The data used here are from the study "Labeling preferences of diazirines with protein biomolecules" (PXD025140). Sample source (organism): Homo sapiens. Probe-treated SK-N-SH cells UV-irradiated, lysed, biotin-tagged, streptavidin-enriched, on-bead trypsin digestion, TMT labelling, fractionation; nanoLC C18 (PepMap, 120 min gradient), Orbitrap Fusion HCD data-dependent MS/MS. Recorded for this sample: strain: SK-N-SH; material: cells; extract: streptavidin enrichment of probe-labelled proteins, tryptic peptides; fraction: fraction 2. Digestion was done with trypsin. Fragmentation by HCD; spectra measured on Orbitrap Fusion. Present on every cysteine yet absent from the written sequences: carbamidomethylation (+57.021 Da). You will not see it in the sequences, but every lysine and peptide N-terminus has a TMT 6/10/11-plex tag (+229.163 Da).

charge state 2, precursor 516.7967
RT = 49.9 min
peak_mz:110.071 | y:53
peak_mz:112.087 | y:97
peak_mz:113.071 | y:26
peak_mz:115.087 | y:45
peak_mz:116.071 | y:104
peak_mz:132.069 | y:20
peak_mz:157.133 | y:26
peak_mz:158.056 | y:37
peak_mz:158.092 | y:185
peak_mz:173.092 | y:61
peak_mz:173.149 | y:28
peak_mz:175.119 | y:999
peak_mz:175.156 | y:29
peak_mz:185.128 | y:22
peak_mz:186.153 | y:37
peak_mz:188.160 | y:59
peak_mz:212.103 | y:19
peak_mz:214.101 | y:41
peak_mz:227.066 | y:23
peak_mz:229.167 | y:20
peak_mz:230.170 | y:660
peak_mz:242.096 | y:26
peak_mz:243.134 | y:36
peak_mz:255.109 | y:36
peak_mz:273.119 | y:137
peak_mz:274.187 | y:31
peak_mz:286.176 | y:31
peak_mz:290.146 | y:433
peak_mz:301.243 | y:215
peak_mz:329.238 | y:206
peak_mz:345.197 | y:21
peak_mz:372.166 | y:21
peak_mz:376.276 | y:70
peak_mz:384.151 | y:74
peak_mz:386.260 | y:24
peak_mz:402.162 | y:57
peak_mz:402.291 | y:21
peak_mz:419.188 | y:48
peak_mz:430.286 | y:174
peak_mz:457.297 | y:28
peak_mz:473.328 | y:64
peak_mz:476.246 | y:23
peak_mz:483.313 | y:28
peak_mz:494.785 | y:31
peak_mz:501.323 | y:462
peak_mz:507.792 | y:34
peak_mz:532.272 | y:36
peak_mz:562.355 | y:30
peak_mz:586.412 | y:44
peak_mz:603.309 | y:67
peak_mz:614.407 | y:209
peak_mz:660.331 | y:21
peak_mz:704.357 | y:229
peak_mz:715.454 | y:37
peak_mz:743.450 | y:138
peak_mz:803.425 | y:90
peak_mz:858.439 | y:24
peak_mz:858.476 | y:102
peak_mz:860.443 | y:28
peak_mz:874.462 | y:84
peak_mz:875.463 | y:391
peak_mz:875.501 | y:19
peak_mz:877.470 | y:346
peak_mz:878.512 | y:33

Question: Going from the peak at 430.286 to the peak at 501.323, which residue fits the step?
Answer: The spacing comes out at 71.037. That corresponds to alanine (A), residue mass 71.037.

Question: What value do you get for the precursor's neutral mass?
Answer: The neutral mass is 1031.579 Da, from (m/z − 1.00728) × 2.

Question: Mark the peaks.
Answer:
175.12,y1
230.17,whole tag
501.32,b3
290.15,y2
704.36,y6
301.24,a1
614.41,b4
329.24,b1
158.09,y1-NH3
430.29,b2
743.45,b5
273.12,y2-NH3
858.48,b6
112.09,immonium R-NH3
603.31,y5
473.33,a3
173.09,int TA
402.16,y3-NH3
419.19,y3
586.41,a4
715.45,a5
243.13,int IE
532.27,y4
507.79,prec-H2O²⁺
286.18,int TAI
483.31,b3-H2O
157.13,int AI-CO
185.13,int AI
402.29,a2

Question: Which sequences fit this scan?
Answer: VTAIEDR 99%

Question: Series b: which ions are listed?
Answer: b1, b2, b3, b4, b5 and b6.